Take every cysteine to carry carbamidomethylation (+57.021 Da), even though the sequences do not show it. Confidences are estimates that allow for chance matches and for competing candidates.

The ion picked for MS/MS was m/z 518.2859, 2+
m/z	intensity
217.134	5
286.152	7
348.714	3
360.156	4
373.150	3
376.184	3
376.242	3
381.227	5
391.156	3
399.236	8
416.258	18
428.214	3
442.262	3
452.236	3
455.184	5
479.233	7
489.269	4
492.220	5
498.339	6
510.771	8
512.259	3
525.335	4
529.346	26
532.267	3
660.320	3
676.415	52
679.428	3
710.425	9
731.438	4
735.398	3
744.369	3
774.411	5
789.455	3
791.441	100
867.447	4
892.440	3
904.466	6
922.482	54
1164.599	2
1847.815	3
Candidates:
#1 LMDFLLQR	0.99
Modified residues: none | Molecular formula: C47H78N12O12S | Monoisotopic mass: 1034.5583 Da | Bonds covered: 5 of 7 | Measured neutral mass: 1034.557 Da | Order not shown by the fragments: L6-R8
Annotation:
y6+ 791.441
y7+ 922.482
y5+ 676.415
y4+ 529.346
y3+ 416.258
y3-NH3+ 399.236
y2-NH3+ 286.152
y7-H2O+ 904.466
a2+ 217.134
y6-NH3+ 774.411
int DFLL 489.269
b3+ 360.156
int DFL 376.184

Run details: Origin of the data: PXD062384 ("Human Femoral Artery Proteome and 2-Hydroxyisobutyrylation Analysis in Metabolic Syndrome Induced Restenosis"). Sample source (organism): Homo sapiens. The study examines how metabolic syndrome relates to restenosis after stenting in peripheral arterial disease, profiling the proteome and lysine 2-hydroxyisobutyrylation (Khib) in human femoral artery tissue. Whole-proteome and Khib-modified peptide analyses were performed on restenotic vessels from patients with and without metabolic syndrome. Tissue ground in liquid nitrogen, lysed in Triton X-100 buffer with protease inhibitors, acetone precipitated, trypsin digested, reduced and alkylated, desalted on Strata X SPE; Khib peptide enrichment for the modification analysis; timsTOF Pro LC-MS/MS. Digestion: trypsin. Run on timsTOF Pro. The software merged each recognised isotope cluster into one peak at charge 1.